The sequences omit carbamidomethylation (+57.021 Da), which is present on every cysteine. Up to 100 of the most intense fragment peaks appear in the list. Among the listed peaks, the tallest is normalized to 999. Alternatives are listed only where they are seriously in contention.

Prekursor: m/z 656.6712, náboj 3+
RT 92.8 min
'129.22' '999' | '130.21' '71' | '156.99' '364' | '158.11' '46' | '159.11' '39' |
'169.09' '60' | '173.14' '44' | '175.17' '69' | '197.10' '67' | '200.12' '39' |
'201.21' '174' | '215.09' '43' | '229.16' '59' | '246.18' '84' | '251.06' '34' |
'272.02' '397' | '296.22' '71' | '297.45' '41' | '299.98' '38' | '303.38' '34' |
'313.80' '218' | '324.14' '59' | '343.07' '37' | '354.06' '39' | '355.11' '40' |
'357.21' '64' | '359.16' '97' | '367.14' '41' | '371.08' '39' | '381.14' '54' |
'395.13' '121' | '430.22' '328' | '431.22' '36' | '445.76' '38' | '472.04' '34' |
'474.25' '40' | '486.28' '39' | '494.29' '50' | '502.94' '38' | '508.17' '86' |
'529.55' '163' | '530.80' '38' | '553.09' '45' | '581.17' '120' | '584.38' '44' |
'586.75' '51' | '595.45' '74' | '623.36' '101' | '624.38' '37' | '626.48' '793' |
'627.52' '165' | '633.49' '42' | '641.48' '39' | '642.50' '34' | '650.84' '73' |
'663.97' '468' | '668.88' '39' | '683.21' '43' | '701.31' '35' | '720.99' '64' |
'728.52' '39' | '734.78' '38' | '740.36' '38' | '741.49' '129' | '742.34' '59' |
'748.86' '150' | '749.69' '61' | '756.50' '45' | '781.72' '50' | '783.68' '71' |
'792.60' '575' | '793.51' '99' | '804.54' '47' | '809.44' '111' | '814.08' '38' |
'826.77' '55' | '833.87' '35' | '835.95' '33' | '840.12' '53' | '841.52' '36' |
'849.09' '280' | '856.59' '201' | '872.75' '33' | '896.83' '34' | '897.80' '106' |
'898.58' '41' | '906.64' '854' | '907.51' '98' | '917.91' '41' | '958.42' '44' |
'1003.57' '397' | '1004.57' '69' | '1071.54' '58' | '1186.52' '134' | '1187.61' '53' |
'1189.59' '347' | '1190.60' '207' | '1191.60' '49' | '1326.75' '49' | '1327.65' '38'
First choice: GVDLSGLHWFDDPVALAR 99%
Mods: none
Formula: C90H134N24O26
Precursor error: +0.8 ppm
From protein: Homoserine dehydrogenase (KEC54_11305, A0AAX3WKY6)
Location: 53-70
Species: Methylorubrum extorquens
Measured neutral mass: 1966.992 Da
Residues the ladder does not order: G1-V2, G6-L7, P13-V14
Annotated peaks: y1 175.17, y2 246.18, y3 359.16, y4 430.22, y6 626.48, y6 2+ 313.80, y7 741.49, y8 856.59, y9 1003.57, y10 1189.59, y10 2+ 595.45, y11 1326.75, y11 2+ 663.97, y13 2+ 748.86, y14 2+ 792.60, y15 2+ 849.09, y16 2+ 906.64, b2 156.99, b3 272.02, a2 129.22, y5 or b6 529.55, b17 2+ or y16-H2O 2+ 897.80, y4 isotope 431.22, y6 isotope 627.52, y7 isotope 742.34, y9 isotope 1004.57, y10 isotope 1190.60, y11 isotope 1327.65

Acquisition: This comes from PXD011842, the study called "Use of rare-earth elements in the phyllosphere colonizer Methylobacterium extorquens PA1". The sample was taken from Methylorubrum extorquens PA1. Sample conditions: strain: PA1; material: bacterial cells. Proteins were subjected to digestion with trypsin. Acquisition: HCD on Orbitrap Fusion. Low-resolution MS/MS; allow 0.5 m/z on fragment masses.